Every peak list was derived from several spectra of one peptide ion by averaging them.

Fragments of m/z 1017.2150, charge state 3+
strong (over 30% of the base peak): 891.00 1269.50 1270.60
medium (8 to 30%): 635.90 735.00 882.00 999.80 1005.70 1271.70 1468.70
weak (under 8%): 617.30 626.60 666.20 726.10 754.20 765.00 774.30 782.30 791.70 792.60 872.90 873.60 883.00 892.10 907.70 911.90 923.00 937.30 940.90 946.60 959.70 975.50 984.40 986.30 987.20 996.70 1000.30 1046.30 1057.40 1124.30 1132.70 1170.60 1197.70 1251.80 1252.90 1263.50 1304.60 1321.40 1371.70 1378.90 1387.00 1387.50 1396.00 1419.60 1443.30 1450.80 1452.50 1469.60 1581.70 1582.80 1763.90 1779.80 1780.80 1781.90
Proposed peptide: VIAGTTDKPLSSVPTNPTPSEDDIQLILK - high
PTMs: none
Peak labels: 1371.70 = y12, 1468.70 = y13, 1780.80 = y16, 891.00 = y16(2+), 1132.70 = y21(2+), 1304.60 = y24(2+), 1170.60 = b12, 1269.50 = b13, 1581.70 = b16, 1779.80 = b18, 1469.60 = y13 isotope, 1781.90 = y16 isotope

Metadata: Sampled organism(s): Schizosaccharomyces pombe. Precursors were fragmented using CID. The fragment scans are low resolution (about ±0.5 m/z).